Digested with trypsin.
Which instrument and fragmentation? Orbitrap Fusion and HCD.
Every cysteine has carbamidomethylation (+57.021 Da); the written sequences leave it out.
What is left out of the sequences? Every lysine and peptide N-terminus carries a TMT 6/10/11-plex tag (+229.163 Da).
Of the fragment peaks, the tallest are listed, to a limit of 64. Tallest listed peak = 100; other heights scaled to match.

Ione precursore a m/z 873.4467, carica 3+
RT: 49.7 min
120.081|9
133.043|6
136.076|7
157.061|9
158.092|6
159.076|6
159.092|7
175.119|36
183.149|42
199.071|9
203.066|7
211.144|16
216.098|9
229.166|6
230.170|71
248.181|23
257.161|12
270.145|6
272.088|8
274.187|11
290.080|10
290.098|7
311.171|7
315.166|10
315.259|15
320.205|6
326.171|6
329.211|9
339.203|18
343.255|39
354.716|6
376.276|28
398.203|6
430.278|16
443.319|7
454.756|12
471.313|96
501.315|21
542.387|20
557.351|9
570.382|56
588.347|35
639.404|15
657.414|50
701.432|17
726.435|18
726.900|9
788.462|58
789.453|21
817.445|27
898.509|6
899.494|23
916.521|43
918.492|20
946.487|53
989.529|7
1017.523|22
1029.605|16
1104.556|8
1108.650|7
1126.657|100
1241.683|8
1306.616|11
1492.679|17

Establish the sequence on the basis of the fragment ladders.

At charge 3+, a precursor m/z of 873.4467 gives a neutral mass of 2617.318 Da.

y ions read from the C-terminal end; the starting point is water plus a proton (19.018):
y1 175.119: +156.101 = R
y2 274.187: +99.068 = V
y? 430.278: +156.091 = a mass that would fit R, or G + V
y? 501.315: +71.037 = A
y? 588.347: +87.032 = S
y? 701.432: +113.085 = L/I
y? 788.462: +87.030 = S
y? 916.521: +128.059 = Q
y? 1029.605: +113.084 = L/I
y? 1126.657: +97.052 = P
y? 1241.683: +115.026 = D
Mass difference, last y ion to MH+: 1376.64 = an unread stretch

b series, N-terminal end first, starting from the mass of a proton (1.007):
b1 343.255: +342.248 = L/I with the terminal +229.16
b2 471.313: +128.058 = Q
b3 570.382: +99.069 = V
b4 657.414: +87.032 = S
b5 817.445: +160.031 = C(+57.02)
b6 946.487: +129.042 = E
b7 1017.523: +71.036 = A
b8 1104.556: +87.033 = S
b10 1306.616: +202.060 = a mass that would fit A + M, or D + S
b? 1492.679: +186.063 = a mass that would fit W, or A + D, or E + G

Across the two ladders, b 1306.616 to the complement of y 1241.683: 71.03 = A

Result: LQVSCEAS<gap 202.060>ADPLQSLSA<gap 156.091>VR, incomplete where a mass is shown. Each L may be isoleucine.

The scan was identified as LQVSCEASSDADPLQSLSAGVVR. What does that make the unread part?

SD weighs 202.059, for the gap of 202.060.
GV weighs 156.090, for the gap of 156.091.
Peptide mass: 2617.322 Da (calculated).

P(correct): 99%
Interpreted peaks: immonium C(cam) (133.043), y1-NH3 (158.092), int. AS (159.076), y1 (175.119), int. PL-CO (183.149), int. SD (203.066), int. PL (211.144), int. QS (216.098), tag ion (230.170), y2-NH3 (257.161), int. SSD-H2O (272.088), y2 (274.187), int. CE (290.080), int. SSD (290.098), int. QVS (315.166), a1 (315.259), int. DPL (326.171), int. PLQ (339.203), b1 (343.255), y4 (430.278), a2 (443.319), b2 (471.313), y5 (501.315), a3 (542.387), b3 (570.382), y6 (588.347), b4-H2O (639.404), b4 (657.414), y7 (701.432), y8 (788.462), a5 (789.453), b5 (817.445), y9-H2O (898.509), y9-NH3 (899.494), y9 (916.521), a6 (918.492), b6 (946.487), a7 (989.529), b7 (1017.523), y10 (1029.605), b8 (1104.556), y11-H2O (1108.650), y11 (1126.657), y12 (1241.683), b10 (1306.616), b12 (1492.679)